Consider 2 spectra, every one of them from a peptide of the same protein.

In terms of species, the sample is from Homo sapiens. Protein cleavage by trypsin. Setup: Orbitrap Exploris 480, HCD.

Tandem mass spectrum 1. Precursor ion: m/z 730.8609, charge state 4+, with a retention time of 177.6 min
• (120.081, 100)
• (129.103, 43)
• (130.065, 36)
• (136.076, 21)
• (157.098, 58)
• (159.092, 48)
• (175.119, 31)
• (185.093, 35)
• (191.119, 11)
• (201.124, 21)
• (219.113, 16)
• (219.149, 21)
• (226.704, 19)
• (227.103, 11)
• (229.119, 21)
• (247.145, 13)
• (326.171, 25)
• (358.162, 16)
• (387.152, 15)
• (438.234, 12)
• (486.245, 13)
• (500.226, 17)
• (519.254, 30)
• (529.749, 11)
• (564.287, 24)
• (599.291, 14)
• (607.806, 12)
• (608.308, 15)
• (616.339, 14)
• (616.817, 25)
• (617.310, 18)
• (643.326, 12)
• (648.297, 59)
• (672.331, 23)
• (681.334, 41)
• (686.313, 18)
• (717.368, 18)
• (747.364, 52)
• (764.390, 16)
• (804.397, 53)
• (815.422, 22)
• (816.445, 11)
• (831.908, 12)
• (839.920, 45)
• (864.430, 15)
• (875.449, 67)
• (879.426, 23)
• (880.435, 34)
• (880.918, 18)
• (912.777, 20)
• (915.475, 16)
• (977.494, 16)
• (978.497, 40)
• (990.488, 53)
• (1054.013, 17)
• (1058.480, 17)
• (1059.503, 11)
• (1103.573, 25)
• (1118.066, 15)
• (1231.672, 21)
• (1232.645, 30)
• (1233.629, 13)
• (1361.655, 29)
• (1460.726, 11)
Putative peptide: SPSDLWKEDLAAFVEELDKVESQER [confident]
Assigned peaks: {"120.081": "F immonium", "875.449": "y7", "648.297": "y5", "157.098": "a2", "804.397": "y13^2", "990.488": "y8", "747.364": "y6", "159.092": "W immonium", "839.920": "y14^2", "681.334": "y11^2", "185.093": "b2", "175.119": "y1", "519.254": "y4", "1361.655": "y11", "1103.573": "y9", "616.817": "y10^2", "672.331": "y11-H2O^2", "219.149": "internal-FV-CO", "201.124": "internal-DL-CO", "229.119": "internal-DL", "912.777": "y23^3", "686.313": "b6", "1054.013": "y18^2", "1058.480": "b9", "358.162": "internal-EDL", "219.113": "internal-AF", "1118.066": "y19^2", "608.308": "y10-H2O^2 M+1", "387.152": "b4", "247.145": "internal-FV", "607.806": "y10-H2O^2", "438.234": "y7^2", "529.749": "b9^2", "1460.726": "b13", "191.119": "internal-AF-CO"}

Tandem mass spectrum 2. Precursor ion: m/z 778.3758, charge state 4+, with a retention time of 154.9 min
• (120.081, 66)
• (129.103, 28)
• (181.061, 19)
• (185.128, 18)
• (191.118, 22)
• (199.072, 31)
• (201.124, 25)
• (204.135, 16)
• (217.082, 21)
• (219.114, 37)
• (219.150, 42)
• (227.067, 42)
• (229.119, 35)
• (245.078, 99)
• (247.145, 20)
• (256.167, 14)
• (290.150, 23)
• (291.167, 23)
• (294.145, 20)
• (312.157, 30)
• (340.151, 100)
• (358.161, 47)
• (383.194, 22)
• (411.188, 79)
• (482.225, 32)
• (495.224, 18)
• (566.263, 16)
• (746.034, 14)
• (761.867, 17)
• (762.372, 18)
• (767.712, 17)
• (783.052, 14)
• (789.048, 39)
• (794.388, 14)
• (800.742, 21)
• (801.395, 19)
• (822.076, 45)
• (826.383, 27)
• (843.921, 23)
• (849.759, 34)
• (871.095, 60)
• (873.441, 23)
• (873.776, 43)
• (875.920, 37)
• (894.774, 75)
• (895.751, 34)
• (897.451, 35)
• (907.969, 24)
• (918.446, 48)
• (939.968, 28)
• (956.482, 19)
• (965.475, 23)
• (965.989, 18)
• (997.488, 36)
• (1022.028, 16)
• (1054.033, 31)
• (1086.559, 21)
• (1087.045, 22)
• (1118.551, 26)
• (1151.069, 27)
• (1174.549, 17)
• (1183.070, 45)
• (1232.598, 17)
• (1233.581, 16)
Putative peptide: EDLAAFVEELDKVESQEREDVLAGM[Oxidation]SGK [confident]
Assigned peaks: {"340.151": "b3-H2O", "245.078": "b2", "411.188": "b4-H2O", "894.774": "y24^3", "120.081": "F immonium", "871.095": "y23^3", "918.446": "y25^3", "358.161": "b3", "1183.070": "y21^2", "822.076": "y22^3", "219.150": "internal-FV-CO", "227.067": "b2-H2O", "789.048": "y21^3", "875.920": "y16^2", "219.114": "internal-AF", "997.488": "y18^2", "229.119": "internal-DL", "482.225": "b5-H2O", "1054.033": "y19^2", "129.103": "y1-H2O", "939.968": "y17^2", "826.383": "y15^2", "1151.069": "y21-CH4SO^2", "1118.551": "y20^2", "201.124": "internal-DL-CO", "907.969": "y17-CH4SO^2", "843.921": "y16-CH4SO^2", "291.167": "y3", "290.150": "internal-AAF", "191.118": "internal-AF-CO", "217.082": "a2", "247.145": "internal-FV", "495.224": "y5", "185.128": "internal-LA", "762.372": "y14^2 M+1", "1232.598": "y22^2", "1174.549": "y21-NH3^2", "761.867": "y14^2", "204.135": "y2", "1022.028": "y19-CH4SO^2", "566.263": "y6", "746.034": "y20^3", "794.388": "y15-CH4SO^2", "256.167": "internal-LAA"}

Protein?
DNA topoisomerase 2-beta (TOP2B, Q02880).